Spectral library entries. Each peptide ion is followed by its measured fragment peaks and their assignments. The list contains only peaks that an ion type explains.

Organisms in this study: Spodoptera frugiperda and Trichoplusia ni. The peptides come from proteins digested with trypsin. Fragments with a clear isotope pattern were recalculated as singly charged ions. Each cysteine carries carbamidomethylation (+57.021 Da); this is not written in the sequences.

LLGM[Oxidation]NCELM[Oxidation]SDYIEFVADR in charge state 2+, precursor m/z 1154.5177
175.119 100% <y1>
361.182 90% <y3>
1214.568 84% <y10>
1297.602 74% <y11-64>
607.320 65% <y5>
736.362 62% <y6>
1012.508 59% <y8>
1410.689 57% <y12-64>
460.250 47% <y4>
284.196 39% <b3>
199.180 34% <a2>
849.445 34% <y7>
1127.537 30% <y9>
1361.606 28% <y11>
227.175 28% <b2>
1539.725 24% <y13-64>
120.081 23% <imm(F)>
205.064 21% <internal GM[Oxidation]>
290.145 20% <y2>
136.075 15% <imm(Y)>
1699.760 13% <y14-64>
319.107 13% <internal GM[Oxidation]N>
1813.805 13% <y15-64>
1196.564 12% <y10-18>
431.233 11% <b4>
318.148 10% <internal LGM[Oxidation]>
1603.727 10% <y13>
275.080 10% <internal NC>
1474.677 10% <y12>
262.084 10% <internal M[Oxidation]N>
545.275 10% <b5>
290.080 9% <internal CE>
404.123 9% <internal NCE>
273.119 9% <y2-17>
718.348 8% <y6-18>
158.092 7% <y1-17>
528.244 7% <b5-17>
Confidence in the match: 99%